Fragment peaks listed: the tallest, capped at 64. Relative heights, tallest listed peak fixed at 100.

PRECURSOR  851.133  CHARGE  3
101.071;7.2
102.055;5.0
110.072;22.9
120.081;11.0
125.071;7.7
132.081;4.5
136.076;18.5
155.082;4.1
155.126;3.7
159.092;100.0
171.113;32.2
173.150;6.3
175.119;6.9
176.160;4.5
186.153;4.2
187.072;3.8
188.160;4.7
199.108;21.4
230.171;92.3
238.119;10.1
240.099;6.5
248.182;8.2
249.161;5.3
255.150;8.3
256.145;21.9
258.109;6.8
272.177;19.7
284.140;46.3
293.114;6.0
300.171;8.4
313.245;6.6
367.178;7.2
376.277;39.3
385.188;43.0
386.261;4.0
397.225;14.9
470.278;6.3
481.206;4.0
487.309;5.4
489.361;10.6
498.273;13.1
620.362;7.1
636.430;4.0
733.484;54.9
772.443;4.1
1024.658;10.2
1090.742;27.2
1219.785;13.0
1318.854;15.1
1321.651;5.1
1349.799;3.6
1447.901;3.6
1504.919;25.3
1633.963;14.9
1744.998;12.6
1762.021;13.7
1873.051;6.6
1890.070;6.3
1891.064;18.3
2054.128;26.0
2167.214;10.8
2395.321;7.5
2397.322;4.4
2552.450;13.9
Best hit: TPWLYEQEGEVEK[TMT6plex]PFIK[TMT6plex], 0.99
Modifications: a TMT 6/10/11-plex tag on K13 and a TMT 6/10/11-plex tag on K17
Molecular formula: C115[13C]8H185N23[15N]2O33
Calculated mass: 2550.3776 Da
Intensity explained: 82%
Cleavages seen: 15 of 16
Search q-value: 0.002
From protein: Pericentriolar material 1 protein (PCM1, Q15154)
Protein positions: 1209-1225
Organism: Homo sapiens
Precursor neutral mass: 2550.377 Da
Labelled peaks:
- 101.071: Q immonium
- 102.055: E immonium
- 120.081: F immonium
- 136.076: Y immonium
- 159.092: W immonium
- 171.113: a2
- 187.072: internal EG
- 199.108: b2
- 230.171: intact tag
- 240.099: internal EQ-18
- 256.145: internal PW-28
- 258.109: internal EQ
- 272.177: internal WL-28
- 284.140: internal PW
- 293.114: internal YE
- 300.171: internal WL
- 367.178: b3-18
- 376.277: y1
- 385.188: b3
- 397.225: internal PWL
- 470.278: a4
- 487.309: internal EK[TMT6plex]
- 489.361: y2
- 498.273: b4
- 636.430: y3
- 733.484: y4
- 1090.742: y5
- 1219.785: y6
- 1318.854: y7
- 1447.901: y8
- 1504.919: y9
- 1633.963: y10
- 1744.998: y11-17
- 1762.021: y11
- 1873.051: y12-18
- 1891.064: y12
- 2054.128: y13
- 2167.214: y14

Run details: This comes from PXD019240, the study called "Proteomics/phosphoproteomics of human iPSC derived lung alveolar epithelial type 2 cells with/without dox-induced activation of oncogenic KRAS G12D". Organism of origin: Homo sapiens. Experimental condition: strain: iPSC line with NKX2-1 GFP and SFTPC tdTomato reporters; material: iPSC-derived alveolar epithelial type 2 cells; genotype: doxycycline-inducible KRAS G12D in AAVS1; extract: whole proteome; tmt mix: doxycycline vs vehicle. Enzyme: trypsin. The peptides were measured on Q Exactive HF-X. Note that fragments of known charge are reported as if singly charged.